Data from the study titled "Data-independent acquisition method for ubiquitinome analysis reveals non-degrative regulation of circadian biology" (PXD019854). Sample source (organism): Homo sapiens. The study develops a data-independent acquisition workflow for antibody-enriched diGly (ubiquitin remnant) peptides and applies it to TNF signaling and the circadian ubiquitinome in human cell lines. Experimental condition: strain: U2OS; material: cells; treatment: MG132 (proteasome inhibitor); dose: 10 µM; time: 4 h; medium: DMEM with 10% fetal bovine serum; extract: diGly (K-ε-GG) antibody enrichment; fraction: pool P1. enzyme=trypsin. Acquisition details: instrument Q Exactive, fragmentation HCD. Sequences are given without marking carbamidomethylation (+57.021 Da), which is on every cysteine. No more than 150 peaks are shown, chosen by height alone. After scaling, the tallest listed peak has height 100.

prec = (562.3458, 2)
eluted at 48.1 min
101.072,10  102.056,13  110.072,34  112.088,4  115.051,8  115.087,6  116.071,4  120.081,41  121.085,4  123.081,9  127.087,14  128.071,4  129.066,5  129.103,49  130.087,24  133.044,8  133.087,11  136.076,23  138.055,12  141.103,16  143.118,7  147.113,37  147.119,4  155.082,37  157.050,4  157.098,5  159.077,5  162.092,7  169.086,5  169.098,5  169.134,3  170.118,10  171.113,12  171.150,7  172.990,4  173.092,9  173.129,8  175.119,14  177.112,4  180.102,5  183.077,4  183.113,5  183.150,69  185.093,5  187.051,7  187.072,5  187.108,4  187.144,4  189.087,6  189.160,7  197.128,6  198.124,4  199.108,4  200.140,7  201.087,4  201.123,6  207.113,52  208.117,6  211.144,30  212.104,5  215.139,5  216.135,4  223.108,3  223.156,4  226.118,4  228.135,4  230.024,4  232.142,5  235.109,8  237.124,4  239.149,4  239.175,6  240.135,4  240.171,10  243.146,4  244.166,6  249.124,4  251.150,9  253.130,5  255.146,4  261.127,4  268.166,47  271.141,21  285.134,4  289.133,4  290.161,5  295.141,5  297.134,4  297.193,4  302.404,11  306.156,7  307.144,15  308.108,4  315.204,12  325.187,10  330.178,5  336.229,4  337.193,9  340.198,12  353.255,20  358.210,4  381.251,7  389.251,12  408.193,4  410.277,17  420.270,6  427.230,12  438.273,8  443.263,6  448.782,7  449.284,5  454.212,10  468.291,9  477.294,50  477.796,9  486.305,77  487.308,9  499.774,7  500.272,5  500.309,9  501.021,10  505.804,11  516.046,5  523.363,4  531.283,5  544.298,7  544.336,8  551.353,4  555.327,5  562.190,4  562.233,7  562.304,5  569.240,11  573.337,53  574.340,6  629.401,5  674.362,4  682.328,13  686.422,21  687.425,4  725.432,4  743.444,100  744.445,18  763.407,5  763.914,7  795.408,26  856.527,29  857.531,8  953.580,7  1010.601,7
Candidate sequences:
1. IGPLGLSPK[+114.0429]K (very strong, 99%)
Modifications: a diglycine remnant of ubiquitin on K9 | Chemical formula: C51H90N14O14 | Theoretical neutral mass: 1122.6761 Da | Mass error: +0.8 ppm | Cleavages seen: 9 of 9 | From protein: Large ribosomal subunit protein uL11 (RPL12, P30050)
Peak labels: 129.10 [y1-18], 130.09 [y1-17], 143.12 [a2], 147.11 [y1], 171.11 [b2], 240.17 [a3], 268.17 [b3], 325.19 [internal-GPLG], 353.26 [a4], 381.25 [b4], 389.25 [y2], 410.28 [a5], 427.23 [internal-SPK[+114.0429]], 438.27 [b5], 468.29 [y8-18(2+)], 477.29 [y8(2+)], 477.80 [y8(2+)+i], 486.31 [y3], 487.31 [y3+i], 505.80 [y9(2+)], 523.36 [a6], 551.35 [b6], 555.33 [y4-18], 573.34 [y4], 574.34 [y4+i], 686.42 [y5], 687.43 [y5+i], 725.43 [y6-18], 743.44 [y6], 744.45 [y6+i], 856.53 [y7], 857.53 [y7+i], 953.58 [y8], 1010.60 [y9]